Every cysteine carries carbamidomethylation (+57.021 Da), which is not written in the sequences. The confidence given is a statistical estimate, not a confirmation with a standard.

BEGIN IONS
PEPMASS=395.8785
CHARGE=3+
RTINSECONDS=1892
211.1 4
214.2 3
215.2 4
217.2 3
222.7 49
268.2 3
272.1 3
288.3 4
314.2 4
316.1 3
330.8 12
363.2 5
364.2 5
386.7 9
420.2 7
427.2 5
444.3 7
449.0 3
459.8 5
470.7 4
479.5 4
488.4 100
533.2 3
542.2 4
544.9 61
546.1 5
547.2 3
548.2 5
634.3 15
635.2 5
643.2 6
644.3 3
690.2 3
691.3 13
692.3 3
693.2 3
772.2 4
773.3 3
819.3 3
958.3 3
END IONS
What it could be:
1. PIGEETDLRR (0.99)
Mods: none | Explained intensity: 64% | Bond coverage: 5 of 9 | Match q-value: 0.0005 | Precursor neutral mass: 1184.614 Da | Residues the ladder does not order: T6-D7, L8-R10
Fragment matches:
m/z 211.1: b2
m/z 222.7: y3²⁺
m/z 268.2: b3
m/z 330.8: y5²⁺
m/z 427.2: y3-NH3
m/z 444.3: y3
m/z 459.8: y7²⁺
m/z 488.4: y8²⁺
m/z 542.2: y4-NH3
m/z 544.9: y9²⁺

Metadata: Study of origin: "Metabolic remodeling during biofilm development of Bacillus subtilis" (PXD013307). The analysed material came from Bacillus subtilis subsp. subtilis NCIB 3610 = ATCC 6051 = DSM 10. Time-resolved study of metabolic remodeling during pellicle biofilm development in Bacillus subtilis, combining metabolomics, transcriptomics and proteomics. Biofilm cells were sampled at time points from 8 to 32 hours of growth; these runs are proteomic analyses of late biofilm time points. Peptides were produced with trypsin as the protease. Tandem mass spectra were obtained by HCD. MS2 resolution: low (0.5 m/z tolerance).